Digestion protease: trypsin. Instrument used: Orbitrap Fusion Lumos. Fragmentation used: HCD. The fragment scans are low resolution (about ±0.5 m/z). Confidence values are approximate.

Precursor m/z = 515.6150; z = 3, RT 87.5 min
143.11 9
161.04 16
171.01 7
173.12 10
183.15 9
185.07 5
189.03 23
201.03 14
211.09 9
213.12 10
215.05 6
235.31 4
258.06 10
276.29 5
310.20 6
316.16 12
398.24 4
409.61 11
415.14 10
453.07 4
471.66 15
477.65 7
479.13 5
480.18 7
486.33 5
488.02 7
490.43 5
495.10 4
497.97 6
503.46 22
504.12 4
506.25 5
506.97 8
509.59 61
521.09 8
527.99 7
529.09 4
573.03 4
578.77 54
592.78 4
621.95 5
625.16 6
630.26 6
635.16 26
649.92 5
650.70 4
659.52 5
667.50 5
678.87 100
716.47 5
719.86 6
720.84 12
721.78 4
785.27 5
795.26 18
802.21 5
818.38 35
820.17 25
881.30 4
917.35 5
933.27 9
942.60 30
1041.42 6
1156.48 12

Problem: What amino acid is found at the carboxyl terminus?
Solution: Residue: lysine (K).

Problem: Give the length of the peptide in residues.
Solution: It contains 14 residues.

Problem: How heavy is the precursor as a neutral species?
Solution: By the relation M = (m/z − 1.00728) × 3, M is 1543.823 Da.

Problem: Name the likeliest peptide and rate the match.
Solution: STSIDVFGLHVLEK - 0.99

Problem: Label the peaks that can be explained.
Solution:
625.16 → y5
795.26 → y7
398.24 → y7^2+
942.60 → y8
471.66 → y8^2+
1041.42 → y9
678.87 → y12^2+
189.03 → b2
504.12 → b5
171.01 → b2-H2O
161.04 → a2
258.06 → b3-H2O or y2-H2O
578.77 → y10^2+ or b11^2+
635.16 → y11^2+ or b12^2+
720.84 → y13-NH3^2+ or y13-H2O^2+
1156.48 → b11 or y10
509.59 → precursor-H2O^3+

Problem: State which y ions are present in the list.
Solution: y5, y7, y8, y9 and y12.

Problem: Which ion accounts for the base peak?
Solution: The peak at m/z 678.87 is the ion y12^2+, which here means the last 12 residues (SIDVFGLHVLEK), charge 2+.

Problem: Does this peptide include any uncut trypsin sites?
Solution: No, none.

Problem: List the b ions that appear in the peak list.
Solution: b2 and b5.